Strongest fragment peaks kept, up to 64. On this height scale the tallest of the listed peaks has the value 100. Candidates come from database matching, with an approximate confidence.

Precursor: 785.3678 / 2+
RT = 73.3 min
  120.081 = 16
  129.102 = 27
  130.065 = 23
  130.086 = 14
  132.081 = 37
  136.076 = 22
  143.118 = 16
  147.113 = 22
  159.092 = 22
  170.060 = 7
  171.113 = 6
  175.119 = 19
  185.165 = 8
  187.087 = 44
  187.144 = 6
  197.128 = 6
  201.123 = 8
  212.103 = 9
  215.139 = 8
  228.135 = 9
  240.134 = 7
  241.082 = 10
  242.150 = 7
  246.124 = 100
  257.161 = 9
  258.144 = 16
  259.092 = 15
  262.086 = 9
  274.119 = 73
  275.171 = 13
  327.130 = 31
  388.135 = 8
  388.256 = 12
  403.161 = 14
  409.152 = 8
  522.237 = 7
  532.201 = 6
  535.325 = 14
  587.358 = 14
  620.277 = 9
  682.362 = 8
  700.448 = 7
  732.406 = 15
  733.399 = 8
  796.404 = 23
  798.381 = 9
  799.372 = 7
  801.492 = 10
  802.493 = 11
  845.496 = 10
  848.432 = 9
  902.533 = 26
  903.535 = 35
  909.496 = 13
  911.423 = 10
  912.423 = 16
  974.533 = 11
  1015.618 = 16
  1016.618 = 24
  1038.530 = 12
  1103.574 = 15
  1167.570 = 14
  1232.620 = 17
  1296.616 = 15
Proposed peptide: SWEEEINM(ox)FLQK, 0.99
PTMs: oxidation on M8
Calculated monoisotopic mass: 1568.7181 Da
Precursor error: +1.9 ppm
Backbone bonds with an ion: 10 of 11
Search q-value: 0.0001
Neutral mass: 1568.721 Da
Order taken from the database: S1-W2
Labelled peaks: a2 at 246.124, b2 at 274.119, y1-H2O at 129.102, y6 at 796.404, y1 at 147.113, imm. W at 159.092, y10-CH4SO at 1232.620, y2-NH3 at 258.144, imm. F at 120.081, y6-CH4SO at 732.406, y10 at 1296.616, y9-CH4SO at 1103.574, y1-NH3 at 130.086, b3 at 403.161, y4 at 535.325, y9 at 1167.570, y2 at 275.171, y7 at 909.496, y8 at 1038.530, y3 at 388.256, y8-CH4SO at 974.533, y2-H2O at 257.161, EEE internal at 388.135, y5 at 682.362, NM(ox)F internal at 409.152, INM(ox)F internal at 522.237, b4 at 532.201

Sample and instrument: Experimental condition: organism: Metallosphaera javensis; material: whole cells; treatment: none (host monoculture). Protease: trypsin. Instrument: Orbitrap Exploris 480, HCD.